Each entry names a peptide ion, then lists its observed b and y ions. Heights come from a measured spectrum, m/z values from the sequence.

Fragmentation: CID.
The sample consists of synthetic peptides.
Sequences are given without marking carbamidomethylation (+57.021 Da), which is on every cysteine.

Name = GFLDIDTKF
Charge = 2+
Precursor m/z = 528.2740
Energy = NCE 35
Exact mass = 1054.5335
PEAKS
166.086[30.9] <y1>
205.097[15.8] <b2>
294.181[9.1] <y2>
312.174[0.1] <y5++>
318.181[15.6] <b3>
395.229[7.5] <y3>
426.229[16.1] <y7++>
433.208[12.9] <b4>
445.735[31.5] <b8++>
499.763[2.7] <y8++>
510.256[36.9] <y4>
546.292[24.9] <b5>
623.340[15.3] <y5>
661.319[7.5] <b6>
738.367[37.7] <y6>
762.367[16.6] <b7>
851.451[29.5] <y7>
890.462[100.0] <b8>

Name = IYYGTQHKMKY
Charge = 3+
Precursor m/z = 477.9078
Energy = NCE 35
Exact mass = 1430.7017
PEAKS
182.081[0.2] <y1>
221.112[0.1] <y3++>
277.155[8.6] <b2>
285.159[0.1] <y4++>
310.176[0.3] <y2>
353.689[0.1] <y5++>
417.718[0.4] <y6++>
432.206[0.2] <b7++>
440.218[1.4] <b3>
441.217[0.5] <y3>
468.242[1.1] <y7++>
496.753[7.6] <y8++>
497.239[7.6] <b4>
561.774[0.1] <b9++>
569.312[4.9] <y4>
578.284[100.0] <y9++>
598.287[0.1] <b5>
625.821[1.3] <b10++>
659.816[20.7] <y10++>
706.370[0.2] <y5>
726.346[0.1] <b6>
834.429[0.1] <y6>
863.405[0.1] <b7>
935.477[0.1] <y7>
991.500[0.1] <b8>
992.498[0.1] <y8>
1122.540[0.1] <b9>

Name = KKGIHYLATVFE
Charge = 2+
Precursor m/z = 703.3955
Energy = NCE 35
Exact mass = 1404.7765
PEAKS
257.197[1.5] <b2>
295.129[22.1] <y2>
314.219[0.5] <b3>
364.216[0.3] <b6++>
394.197[1.7] <y3>
427.303[4.8] <b4>
456.277[1.4] <b8++>
490.248[0.5] <y8++>
495.245[3.0] <y4>
506.801[2.7] <b9++>
556.335[47.2] <b10++>
564.362[10.6] <b5>
566.282[3.4] <y5>
575.301[0.9] <y10++>
629.869[100.0] <b11++>
639.348[4.8] <y11++>
679.366[3.2] <y6>
727.425[8.3] <b6>
840.509[12.6] <b7>
842.429[3.0] <y7>
911.546[13.1] <b8>
979.488[5.7] <y8>
1012.594[9.5] <b9>
1092.572[0.4] <y9>
1111.662[34.8] <b10>
1149.594[2.1] <y10>
1258.731[2.2] <b11>
1277.689[2.4] <y11>

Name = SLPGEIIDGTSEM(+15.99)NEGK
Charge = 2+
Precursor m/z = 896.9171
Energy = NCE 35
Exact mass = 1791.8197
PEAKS
298.176[0.1] <b3>
333.177[0.2] <y3>
355.198[0.1] <b4>
447.220[0.6] <y4>
456.192[0.3] <y8++>
484.240[0.9] <b5>
542.217[0.2] <y10++>
594.255[1.9] <y5>
597.324[2.1] <b6>
710.408[2.3] <b7>
723.298[1.4] <y6>
748.333[0.1] <y14++>
796.859[100.0] <y15++>
810.330[5.7] <y7>
825.435[4.4] <b8>
853.401[0.5] <y16++>
882.457[0.8] <b9>
911.378[1.9] <y8>
968.399[12.3] <y9>
983.504[2.2] <b10>
1070.536[0.6] <b11>
1083.426[9.8] <y10>
1196.510[9.4] <y11>
1199.579[1.0] <b12>
1309.594[3.4] <y12>
1346.614[0.9] <b13>
1438.637[0.4] <y13>
1460.657[0.5] <b14>
1495.658[0.8] <y14>
1589.700[1.3] <b15>
1592.711[0.8] <y15>
1646.721[0.4] <b16>

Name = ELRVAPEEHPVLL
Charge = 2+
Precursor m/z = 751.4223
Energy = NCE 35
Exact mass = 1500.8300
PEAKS
243.134[0.1] <b2>
245.186[1.8] <y2>
344.254[0.4] <y3>
354.208[0.1] <y6++>
398.222[0.1] <b7++>
399.235[1.3] <b3>
441.307[15.2] <y4>
462.743[0.1] <b8++>
467.256[1.2] <y8++>
498.303[1.1] <b4>
502.774[0.1] <y9++>
531.272[26.5] <b9++>
552.308[0.6] <y10++>
569.341[7.8] <b5>
578.366[2.7] <y5>
579.799[11.0] <b10++>
629.333[88.9] <b11++>
666.393[1.0] <b6>
685.875[100.0] <b12++>
686.901[26.8] <y12++>
707.409[4.1] <y6>
795.436[12.8] <b7>
836.451[0.2] <y7>
924.479[15.5] <b8>
933.504[7.7] <y8>
1004.541[1.5] <y9>
1061.537[55.3] <b9>
1103.609[1.4] <y10>
1158.590[0.2] <b10>
1257.659[0.6] <b11>
1259.711[0.1] <y11>
1370.743[0.1] <b12>
1372.795[0.1] <y12>

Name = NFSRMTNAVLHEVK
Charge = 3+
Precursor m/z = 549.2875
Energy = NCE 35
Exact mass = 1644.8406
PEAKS
188.116[0.1] <y3++>
246.181[11.5] <y2>
253.130[0.4] <b4++>
256.645[2.0] <y4++>
262.119[5.3] <b2>
313.187[5.1] <y5++>
318.650[0.5] <b5++>
349.151[0.6] <b3>
362.721[5.3] <y6++>
369.174[7.0] <b6++>
375.224[3.7] <y3>
398.240[3.2] <y7++>
426.195[3.6] <b7++>
455.261[2.8] <y8++>
461.714[16.1] <b8++>
505.252[4.4] <b4>
505.785[4.4] <y9++>
511.248[12.4] <b9++>
512.283[20.2] <y4>
567.790[1.0] <b10++>
571.305[1.0] <y10++>
625.367[41.2] <y5>
636.292[8.8] <b5>
636.319[8.8] <b11++>
649.356[5.1] <y11++>
692.872[100.0] <y12++>
700.841[56.8] <b12++>
724.435[15.9] <y6>
737.340[4.7] <b6>
750.375[19.4] <b13++>
766.406[14.9] <y13++>
795.472[5.7] <y7>
851.383[3.3] <b7>
909.515[3.0] <y8>
922.420[12.4] <b8>
1010.563[0.6] <y9>
1021.488[5.7] <b9>
1134.572[1.8] <b10>
1141.603[0.3] <y10>
1271.631[0.1] <b11>
1297.704[0.1] <y11>

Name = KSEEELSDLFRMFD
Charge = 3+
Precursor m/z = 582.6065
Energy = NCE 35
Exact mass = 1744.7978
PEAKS
173.092[0.1] <b3++>
216.134[0.1] <b2>
237.613[0.1] <b4++>
281.113[5.4] <y2>
284.631[0.1] <y4++>
302.135[0.1] <b5++>
345.177[0.5] <b3>
358.165[3.2] <y5++>
358.677[3.2] <b6++>
402.193[1.7] <b7++>
412.154[3.6] <y3>
414.707[4.1] <y6++>
459.706[4.8] <b8++>
472.221[2.6] <y7++>
474.219[0.7] <b4>
516.248[22.2] <b9++>
568.255[10.4] <y4>
572.279[0.6] <y9++>
589.782[1.5] <b10++>
603.262[1.7] <b5>
667.833[18.2] <b11++>
701.321[0.1] <y11++>
715.323[27.3] <y5>
716.346[12.6] <b6>
733.353[33.3] <b12++>
803.378[2.6] <b7>
806.887[100.0] <b13++>
809.359[1.1] <y13++>
828.407[2.8] <y6>
918.405[12.6] <b8>
943.434[1.5] <y7>
1030.466[0.7] <y8>
1031.489[2.8] <b9>
1143.550[0.1] <y9>
1178.558[0.1] <b10>

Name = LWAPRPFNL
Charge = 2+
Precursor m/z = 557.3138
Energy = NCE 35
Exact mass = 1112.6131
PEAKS
246.145[4.0] <y2>
300.171[49.2] <b2>
323.687[0.1] <y5++>
371.208[23.5] <b3>
372.214[3.7] <y6++>
393.213[0.2] <y3>
407.732[5.3] <y7++>
434.745[31.6] <b7++>
490.266[5.8] <y4>
491.767[100.0] <b8++>
500.772[12.8] <y8++>
624.362[5.2] <b5>
646.367[0.6] <y5>
721.414[0.3] <b6>
743.420[63.8] <y6>
814.457[86.6] <y7>
868.483[55.7] <b7>
982.526[3.2] <b8>
1000.536[2.0] <y8>

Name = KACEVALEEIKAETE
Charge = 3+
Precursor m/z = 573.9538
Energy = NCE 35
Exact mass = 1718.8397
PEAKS
200.139[0.3] <b2>
245.110[0.6] <b4++>
249.108[13.6] <y2>
289.145[0.1] <y5++>
294.644[0.4] <b5++>
330.163[3.2] <b6++>
345.687[1.0] <y6++>
360.170[1.7] <b3>
378.151[1.0] <y3>
386.705[3.7] <b7++>
410.208[1.3] <y7++>
449.188[7.5] <y4>
451.226[9.2] <b8++>
474.730[5.2] <y8++>
489.213[1.4] <b4>
515.747[27.0] <b9++>
531.272[5.6] <y9++>
566.790[0.1] <y10++>
572.289[0.1] <b10++>
577.283[0.4] <y5>
588.281[4.7] <b5>
616.324[0.2] <y11++>
636.337[19.5] <b11++>
659.318[18.5] <b6>
671.855[4.3] <b12++>
690.367[14.4] <y6>
736.377[85.0] <b13++>
772.402[15.4] <b7>
786.901[100.0] <b14++>
796.380[0.8] <y14++>
819.409[11.5] <y7>
901.445[7.7] <b8>
948.452[4.2] <y8>
1030.487[7.2] <b9>
1061.536[0.2] <y9>
1132.573[0.1] <y10>
1143.571[4.1] <b10>

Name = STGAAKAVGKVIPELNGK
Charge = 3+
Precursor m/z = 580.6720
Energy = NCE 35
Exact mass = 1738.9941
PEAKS
189.087[2.7] <b2>
204.134[0.5] <y2>
216.134[0.1] <y4++>
246.108[1.2] <b3>
280.656[0.1] <y5++>
294.161[0.4] <b7++>
317.146[3.2] <b4>
318.177[1.4] <y3>
329.182[10.7] <y6++>
372.206[0.3] <b9++>
385.724[3.5] <y7++>
388.183[3.2] <b5>
431.261[6.2] <y4>
435.258[0.8] <y8++>
436.253[2.5] <b10++>
485.788[18.8] <b11++>
499.306[3.7] <y9++>
516.278[2.8] <b6>
527.816[2.4] <y10++>
542.330[34.8] <b12++>
560.304[5.6] <y5>
577.351[0.1] <y11++>
587.315[2.2] <b7>
590.856[0.4] <b13++>
612.869[3.0] <y12++>
655.377[4.6] <b14++>
657.357[100.0] <y6>
676.917[6.0] <y13++>
686.383[11.8] <b8>
711.919[1.3] <b15++>
712.435[12.3] <y14++>
743.405[3.4] <b9>
747.954[4.6] <y15++>
770.441[21.4] <y7>
776.464[28.2] <y16++>
797.452[2.8] <b17++>
869.509[12.1] <y8>
871.500[8.9] <b10>
970.568[2.0] <b11>
997.604[0.4] <y9>
1054.625[0.9] <y10>
1083.652[1.9] <b12>
1153.694[0.2] <y11>
1180.705[0.1] <b13>
1224.731[0.4] <y12>
1423.863[0.1] <y14>